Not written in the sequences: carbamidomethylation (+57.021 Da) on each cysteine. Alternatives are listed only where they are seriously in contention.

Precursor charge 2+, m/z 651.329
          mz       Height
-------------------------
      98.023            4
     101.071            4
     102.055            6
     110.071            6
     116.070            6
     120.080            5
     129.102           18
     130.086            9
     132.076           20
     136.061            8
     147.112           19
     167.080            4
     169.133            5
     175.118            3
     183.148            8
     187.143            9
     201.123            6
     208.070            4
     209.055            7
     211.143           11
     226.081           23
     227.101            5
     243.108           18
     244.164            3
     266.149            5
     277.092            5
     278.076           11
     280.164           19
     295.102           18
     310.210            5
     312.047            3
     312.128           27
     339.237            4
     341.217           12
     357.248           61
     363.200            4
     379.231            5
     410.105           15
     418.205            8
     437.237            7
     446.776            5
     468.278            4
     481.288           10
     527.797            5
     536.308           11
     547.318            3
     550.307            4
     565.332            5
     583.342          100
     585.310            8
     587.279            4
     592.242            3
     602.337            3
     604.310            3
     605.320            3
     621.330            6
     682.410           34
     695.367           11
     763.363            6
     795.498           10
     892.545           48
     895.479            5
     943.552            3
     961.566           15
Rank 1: NQS[Phospho]PIVPEPLK
Estimated confidence: high, 99%
Alternatives: none
Share of listed intensity explained: 67%; Neutral mass: 1300.643 Da; Stretches of unproven order: N1-Q2, P7-E8, P9-L10
Ions assigned: 101.071 (imm Q), 102.055 (imm E), 129.102 (y1-H2O+), 130.086 (y1-NH3+), 147.112 (y1+), 183.148 (internal-PI-CO), 211.143 (internal-PI), 226.081 (b2-NH3+), 227.101 (internal-PE), 243.108 (b2+), 310.210 (internal-PIV), 312.128 (b3-H3PO4+), 339.237 (y3-H2O+), 357.248 (y3+), 410.105 (b3+), 437.237 (internal-PEPL), 446.776 (y8++), 468.278 (y4-H2O+), 481.288 (y9-H3PO4++), 536.308 (internal-PIVPE), 565.332 (y5-H2O+), 583.342 (y5+), 602.337 (p-H3PO4++), 621.330 (b6-H3PO4+), 682.410 (y6+), 795.498 (y7+), 892.545 (y8+), 961.566 (y9-H3PO4+)

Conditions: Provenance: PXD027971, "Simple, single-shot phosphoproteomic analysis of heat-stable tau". The study's record names Macaca mulatta and Rattus norvegicus. Sample details: material: dorsolateral prefrontal cortex; time: 25.3 years of age; age group: aged; extract: heat-stable fraction, TiO2 phosphopeptide enrichment. The sample was digested using trypsin. The mass spectrometer was Q Exactive.